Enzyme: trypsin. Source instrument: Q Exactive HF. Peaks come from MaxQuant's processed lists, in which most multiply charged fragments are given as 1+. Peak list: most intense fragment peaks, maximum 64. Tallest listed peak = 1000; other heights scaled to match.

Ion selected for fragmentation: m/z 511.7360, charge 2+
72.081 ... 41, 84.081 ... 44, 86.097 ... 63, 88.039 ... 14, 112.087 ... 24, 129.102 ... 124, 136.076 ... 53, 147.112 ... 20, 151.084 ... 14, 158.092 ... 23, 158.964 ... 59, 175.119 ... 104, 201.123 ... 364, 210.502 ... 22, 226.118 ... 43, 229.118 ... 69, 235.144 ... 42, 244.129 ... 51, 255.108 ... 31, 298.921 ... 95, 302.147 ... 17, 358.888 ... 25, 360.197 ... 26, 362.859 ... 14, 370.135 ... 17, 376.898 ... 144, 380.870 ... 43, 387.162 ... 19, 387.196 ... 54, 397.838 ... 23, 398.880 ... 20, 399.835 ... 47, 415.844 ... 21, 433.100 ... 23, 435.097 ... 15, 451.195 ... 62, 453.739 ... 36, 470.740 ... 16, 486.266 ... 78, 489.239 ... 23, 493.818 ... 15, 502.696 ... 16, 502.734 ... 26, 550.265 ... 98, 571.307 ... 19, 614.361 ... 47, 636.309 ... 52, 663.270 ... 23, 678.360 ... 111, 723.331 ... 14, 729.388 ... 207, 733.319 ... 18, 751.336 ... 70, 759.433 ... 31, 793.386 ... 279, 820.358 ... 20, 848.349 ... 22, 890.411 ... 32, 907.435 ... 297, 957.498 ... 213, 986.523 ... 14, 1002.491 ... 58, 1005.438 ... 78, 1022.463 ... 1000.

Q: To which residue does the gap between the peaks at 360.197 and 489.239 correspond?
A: A gap of 129.042 fits glutamate (E), residue mass 129.043.

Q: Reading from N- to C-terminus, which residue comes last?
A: Arginine [R].

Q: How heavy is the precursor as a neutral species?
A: Neutral mass: 1021.457 Da; formula: (m/z − 1.00728) × 2.

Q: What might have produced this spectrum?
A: DRDFENAR (very strong, 99%)

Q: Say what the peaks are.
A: 175.119 is y1, 360.197 is y3, 489.239 is y4, 636.309 is y5, 751.336 is y6, 907.435 is y7, 387.162 is b3, 663.270 is b5, 848.349 is b7, 158.092 is y1-NH3, 733.319 is y6-H2O, 890.411 is y7-NH3, 255.108 is b2-NH3, 370.135 is b3-NH3, 88.039 is a1, 820.358 is a7, 502.734 is parent-H2O++, 1022.463 is parent, 112.087 is immonium R-NH3

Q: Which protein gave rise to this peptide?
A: TPR repeat protein (NVIE_008090, A0A060HN84), residues 175 to 182.

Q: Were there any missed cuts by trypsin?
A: n = 1; after R2.

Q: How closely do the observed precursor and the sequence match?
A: Calculated m/z: 511.7361; error: -0.3 ppm.